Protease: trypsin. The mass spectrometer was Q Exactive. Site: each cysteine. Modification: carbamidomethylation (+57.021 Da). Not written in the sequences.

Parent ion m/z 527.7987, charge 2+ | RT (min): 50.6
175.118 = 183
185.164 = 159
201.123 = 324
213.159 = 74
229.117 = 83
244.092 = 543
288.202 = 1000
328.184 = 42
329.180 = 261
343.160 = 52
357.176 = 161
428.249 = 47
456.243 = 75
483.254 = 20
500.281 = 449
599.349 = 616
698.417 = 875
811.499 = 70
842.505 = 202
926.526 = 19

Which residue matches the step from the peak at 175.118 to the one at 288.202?
For a gap of 113.084, the match is leucine or isoleucine (L/I), with residue mass 113.084.

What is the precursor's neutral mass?
Using (m/z − 1.00728) × 2, the mass is 1053.583 Da.

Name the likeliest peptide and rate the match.
- GADIVVPDLR - high, 99%

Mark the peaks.
- 175.118: y1
- 185.164: int IV-CO
- 201.123: int DI-CO
- 213.159: int IV
- 229.117: int DI
- 244.092: b3
- 288.202: y2
- 328.184: int DIV
- 329.180: a4
- 357.176: b4
- 428.249: a5
- 456.243: b5
- 483.254: y4-NH3
- 500.281: y4
- 599.349: y5
- 698.417: y6
- 811.499: y7
- 926.526: y8